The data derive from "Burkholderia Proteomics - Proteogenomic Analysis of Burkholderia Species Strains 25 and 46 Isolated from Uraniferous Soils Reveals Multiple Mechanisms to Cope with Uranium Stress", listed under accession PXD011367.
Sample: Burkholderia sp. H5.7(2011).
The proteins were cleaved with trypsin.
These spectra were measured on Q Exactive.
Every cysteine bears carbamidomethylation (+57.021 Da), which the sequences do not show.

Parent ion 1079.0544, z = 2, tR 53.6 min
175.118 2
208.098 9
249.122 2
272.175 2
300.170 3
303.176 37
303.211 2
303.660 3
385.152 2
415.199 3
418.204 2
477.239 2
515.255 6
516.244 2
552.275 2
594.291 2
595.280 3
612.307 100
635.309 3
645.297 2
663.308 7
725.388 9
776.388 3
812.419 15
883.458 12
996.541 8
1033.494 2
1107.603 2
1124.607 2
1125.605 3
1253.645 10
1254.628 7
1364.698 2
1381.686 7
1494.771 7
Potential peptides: {"LWDTFLQEQLASLPPDQR": "99%"}
PTMs: none
Molecular formula: C98H149N25O30
Calculated mass: 2156.0902 Da
Precursor error: +1.9 ppm
Backbone bonds with an ion: 16 of 17
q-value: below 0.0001
Observed mass: 2156.094 Da
Residues whose order the peaks leave open: L1-W2
Fragment matches: 175.118 y1 | 249.122 TF internal | 272.175 a2 | 300.170 b2 | 303.176 y2 | 415.199 b3 | 418.204 y3 | 515.255 y4 | 516.244 b4 | 594.291 y5-H2O | 595.280 y5-NH3 | 612.307 y5 | 645.297 b5-H2O | 663.308 b5 | 725.388 y6 | 776.388 b6 | 812.419 y7 | 883.458 y8 | 996.541 y9 | 1033.494 b8 | 1124.607 y10 | 1253.645 y11 | 1381.686 y12 | 1494.771 y13